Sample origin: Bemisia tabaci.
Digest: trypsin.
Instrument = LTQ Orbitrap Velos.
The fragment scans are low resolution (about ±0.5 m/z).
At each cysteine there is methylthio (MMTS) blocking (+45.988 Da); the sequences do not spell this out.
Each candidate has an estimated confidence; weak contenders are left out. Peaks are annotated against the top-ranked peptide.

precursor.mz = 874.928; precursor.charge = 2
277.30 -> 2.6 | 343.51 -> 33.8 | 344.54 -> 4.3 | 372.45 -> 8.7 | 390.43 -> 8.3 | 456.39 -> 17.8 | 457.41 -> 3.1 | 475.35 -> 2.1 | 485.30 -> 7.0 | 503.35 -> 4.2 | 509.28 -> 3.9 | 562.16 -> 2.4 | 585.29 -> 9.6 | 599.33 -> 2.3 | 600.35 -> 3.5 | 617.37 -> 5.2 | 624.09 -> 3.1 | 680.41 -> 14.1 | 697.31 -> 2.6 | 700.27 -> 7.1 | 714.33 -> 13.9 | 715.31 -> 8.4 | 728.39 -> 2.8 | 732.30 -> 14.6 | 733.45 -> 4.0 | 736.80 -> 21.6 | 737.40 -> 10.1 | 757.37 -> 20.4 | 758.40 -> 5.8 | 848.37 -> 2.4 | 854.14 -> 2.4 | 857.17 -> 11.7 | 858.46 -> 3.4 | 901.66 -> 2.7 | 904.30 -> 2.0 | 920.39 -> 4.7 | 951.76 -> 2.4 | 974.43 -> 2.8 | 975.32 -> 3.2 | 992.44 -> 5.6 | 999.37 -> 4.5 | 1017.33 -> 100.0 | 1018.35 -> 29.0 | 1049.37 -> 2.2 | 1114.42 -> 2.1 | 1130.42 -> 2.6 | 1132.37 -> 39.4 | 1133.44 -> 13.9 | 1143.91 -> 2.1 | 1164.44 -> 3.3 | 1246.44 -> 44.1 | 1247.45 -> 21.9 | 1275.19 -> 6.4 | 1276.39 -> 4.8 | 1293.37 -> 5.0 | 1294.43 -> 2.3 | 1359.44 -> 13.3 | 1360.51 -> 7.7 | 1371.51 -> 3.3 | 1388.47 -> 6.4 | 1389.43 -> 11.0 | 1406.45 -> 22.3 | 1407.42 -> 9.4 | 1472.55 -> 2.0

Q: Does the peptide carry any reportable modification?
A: None.

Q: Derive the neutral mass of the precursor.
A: 1747.841 Da, from (m/z − 1.00728) × 2.

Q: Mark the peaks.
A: 343.51 (y3), 390.43 (b3), 456.39 (y4), 457.41 (y4 isotope), 475.35 (a4), 485.30 (b4-H2O), 503.35 (b4), 509.28 (y9++), 585.29 (y5), 599.33 (b5-H2O), 600.35 (b5-NH3), 617.37 (b5), 680.41 (y12++), 700.27 (y6), 714.33 (b6-H2O), 732.30 (b6), 733.45 (b6 isotope), 736.80 (y13++), 757.37 (y7), 758.40 (y7 isotope), 920.39 (y8), 974.43 (b8-H2O), 975.32 (b8-NH3), 992.44 (b8), 999.37 (y9-H2O), 1017.33 (y9), 1018.35 (y9 isotope), 1049.37 (b9), 1114.42 (y10-H2O), 1132.37 (y10), 1133.44 (y10 isotope), 1164.44 (b10), 1246.44 (y11), 1247.45 (y11 isotope), 1293.37 (b11), 1294.43 (b11 isotope), 1359.44 (y12), 1360.51 (y12 isotope), 1388.47 (b12-H2O), 1389.43 (b12-NH3), 1406.45 (b12), 1407.42 (b12 isotope), 1472.55 (y13)

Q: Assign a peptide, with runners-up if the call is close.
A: EFLLNDPYGDELPAR
Estimated confidence: near certain

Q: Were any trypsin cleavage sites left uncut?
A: None.

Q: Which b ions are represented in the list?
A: b3, b4, b5, b6, b8, b9, b10, b11 and b12.

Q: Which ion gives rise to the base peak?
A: The identity of the m/z 1017.33 peak is y9: the last 9 residues (PYGDELPAR), charge 1+.